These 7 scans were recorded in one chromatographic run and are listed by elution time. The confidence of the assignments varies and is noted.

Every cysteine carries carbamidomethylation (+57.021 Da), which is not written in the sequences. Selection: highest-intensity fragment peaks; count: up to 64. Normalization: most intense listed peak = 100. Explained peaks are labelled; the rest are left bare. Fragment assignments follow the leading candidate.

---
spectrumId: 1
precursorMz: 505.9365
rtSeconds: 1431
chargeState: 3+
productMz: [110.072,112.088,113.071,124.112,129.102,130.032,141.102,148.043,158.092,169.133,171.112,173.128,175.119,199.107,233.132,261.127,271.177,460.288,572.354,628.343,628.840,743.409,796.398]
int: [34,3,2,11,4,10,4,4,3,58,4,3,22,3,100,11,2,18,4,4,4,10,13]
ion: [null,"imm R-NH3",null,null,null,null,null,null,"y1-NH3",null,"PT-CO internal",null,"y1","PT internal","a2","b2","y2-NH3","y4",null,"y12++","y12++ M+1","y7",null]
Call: M(ox)LPTGTRPADATLR (90%)
Formula: C63H110N20O21S
Calculated mass: 1514.7875 Da
Mass error: +0.1 ppm
Cleavages seen: 4 of 13
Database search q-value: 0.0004
Precursor neutral mass: 1514.788 Da

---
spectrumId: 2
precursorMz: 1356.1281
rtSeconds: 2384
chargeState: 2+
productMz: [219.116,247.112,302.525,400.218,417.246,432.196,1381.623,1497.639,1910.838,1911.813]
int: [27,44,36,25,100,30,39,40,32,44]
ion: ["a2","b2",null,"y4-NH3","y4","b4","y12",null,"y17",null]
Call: M(ox)VGQLQKGEEVDVNDTEQYDNGVK (60%)
Precursor neutral mass: 2710.242 Da

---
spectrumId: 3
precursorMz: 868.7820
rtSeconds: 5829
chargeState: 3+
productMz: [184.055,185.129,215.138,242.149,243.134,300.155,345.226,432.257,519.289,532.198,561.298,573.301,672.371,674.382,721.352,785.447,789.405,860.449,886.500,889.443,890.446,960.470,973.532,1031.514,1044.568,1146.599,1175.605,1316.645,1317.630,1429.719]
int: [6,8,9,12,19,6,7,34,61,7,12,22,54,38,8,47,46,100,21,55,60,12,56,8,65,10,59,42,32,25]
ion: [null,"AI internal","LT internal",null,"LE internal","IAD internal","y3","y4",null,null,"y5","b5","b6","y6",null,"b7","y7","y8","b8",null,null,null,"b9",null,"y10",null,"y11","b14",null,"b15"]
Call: RESTVVLTSGDGGGLMAIADLESAVR (99%)
Formula: C108H186N32O40S
Calculated mass: 2603.3225 Da
Mass error: +0.6 ppm
Cleavages seen: 14 of 25
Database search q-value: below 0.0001
Precursor neutral mass: 2603.324 Da

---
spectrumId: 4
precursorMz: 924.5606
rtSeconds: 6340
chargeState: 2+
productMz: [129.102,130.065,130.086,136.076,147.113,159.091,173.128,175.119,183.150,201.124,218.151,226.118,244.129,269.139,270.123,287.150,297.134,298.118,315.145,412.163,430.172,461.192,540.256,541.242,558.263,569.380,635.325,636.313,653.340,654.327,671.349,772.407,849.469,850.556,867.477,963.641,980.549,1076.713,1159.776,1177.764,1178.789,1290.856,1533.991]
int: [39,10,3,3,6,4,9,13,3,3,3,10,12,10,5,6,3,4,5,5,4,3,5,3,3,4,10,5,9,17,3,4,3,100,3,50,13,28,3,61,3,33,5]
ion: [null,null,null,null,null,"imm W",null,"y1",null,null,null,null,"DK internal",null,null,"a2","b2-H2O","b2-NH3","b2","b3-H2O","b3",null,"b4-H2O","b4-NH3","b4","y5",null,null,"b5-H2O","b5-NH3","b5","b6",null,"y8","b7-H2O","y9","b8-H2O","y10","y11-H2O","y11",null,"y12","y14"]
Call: QWDKLTILPIAPLLAR (99%)
Formula: C88H146N22O21
Calculated mass: 1847.1033 Da
Mass error: +1.8 ppm
Cleavages seen: 9 of 15
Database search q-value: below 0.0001
Precursor neutral mass: 1847.107 Da

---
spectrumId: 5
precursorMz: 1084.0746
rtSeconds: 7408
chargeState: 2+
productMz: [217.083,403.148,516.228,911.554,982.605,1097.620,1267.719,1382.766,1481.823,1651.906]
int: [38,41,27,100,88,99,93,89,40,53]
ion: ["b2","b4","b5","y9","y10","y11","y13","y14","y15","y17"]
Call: TDADLGLVDGLDAPALAGLLEK (45%); or TDADIGLVDGLDAPALAGLIEK (45%)
Leucine and isoleucine cannot be told apart here.
Precursor neutral mass: 2166.135 Da

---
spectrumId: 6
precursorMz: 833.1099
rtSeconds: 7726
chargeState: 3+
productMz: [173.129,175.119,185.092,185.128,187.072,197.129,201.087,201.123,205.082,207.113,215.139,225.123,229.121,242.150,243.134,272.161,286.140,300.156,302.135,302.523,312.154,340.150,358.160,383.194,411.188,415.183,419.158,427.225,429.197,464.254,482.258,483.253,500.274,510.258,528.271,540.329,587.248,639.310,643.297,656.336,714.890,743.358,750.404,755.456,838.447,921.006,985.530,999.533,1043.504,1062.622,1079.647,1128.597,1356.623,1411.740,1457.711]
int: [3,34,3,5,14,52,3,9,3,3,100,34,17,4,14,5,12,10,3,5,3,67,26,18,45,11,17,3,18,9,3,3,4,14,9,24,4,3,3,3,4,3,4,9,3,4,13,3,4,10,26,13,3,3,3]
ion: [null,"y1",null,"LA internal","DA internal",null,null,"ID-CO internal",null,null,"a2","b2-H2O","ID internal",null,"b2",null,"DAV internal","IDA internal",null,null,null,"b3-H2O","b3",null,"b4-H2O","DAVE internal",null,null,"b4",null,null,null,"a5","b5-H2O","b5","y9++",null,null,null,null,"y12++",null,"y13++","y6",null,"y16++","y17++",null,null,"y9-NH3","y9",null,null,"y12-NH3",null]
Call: EIDAVEDLLAYADPARPLAWLR (90%)
Formula: C114H177N29O34
Calculated mass: 2496.3013 Da
Mass error: +2.6 ppm
Cleavages seen: 10 of 21
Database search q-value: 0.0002
Precursor neutral mass: 2496.308 Da

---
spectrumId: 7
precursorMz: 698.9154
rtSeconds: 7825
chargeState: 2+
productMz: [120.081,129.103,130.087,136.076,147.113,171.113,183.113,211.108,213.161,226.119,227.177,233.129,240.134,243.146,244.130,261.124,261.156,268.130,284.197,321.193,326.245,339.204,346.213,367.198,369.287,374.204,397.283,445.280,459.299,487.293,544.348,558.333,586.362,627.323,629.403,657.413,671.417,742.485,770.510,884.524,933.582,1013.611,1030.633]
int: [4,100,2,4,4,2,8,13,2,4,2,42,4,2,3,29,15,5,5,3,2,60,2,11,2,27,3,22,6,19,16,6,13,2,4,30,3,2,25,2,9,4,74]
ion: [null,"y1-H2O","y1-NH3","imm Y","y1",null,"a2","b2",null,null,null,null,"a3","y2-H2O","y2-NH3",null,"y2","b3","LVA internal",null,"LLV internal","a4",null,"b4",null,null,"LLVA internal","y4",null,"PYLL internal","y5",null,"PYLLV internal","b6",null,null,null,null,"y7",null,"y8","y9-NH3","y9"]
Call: (pyro)-QVGVPYLLVALNK (99%)
Formula: C67H109N15O17
Calculated mass: 1395.8126 Da
Mass error: +2.6 ppm
Cleavages seen: 9 of 12
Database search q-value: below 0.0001
Precursor neutral mass: 1395.816 Da

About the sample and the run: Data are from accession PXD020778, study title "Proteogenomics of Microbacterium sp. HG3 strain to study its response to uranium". Origin (species): Microbacterium sp. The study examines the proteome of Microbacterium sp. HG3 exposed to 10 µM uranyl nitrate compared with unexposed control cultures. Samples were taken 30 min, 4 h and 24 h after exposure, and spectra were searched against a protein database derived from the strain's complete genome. Digestion protease: trypsin. Spectra from Q Exactive HF.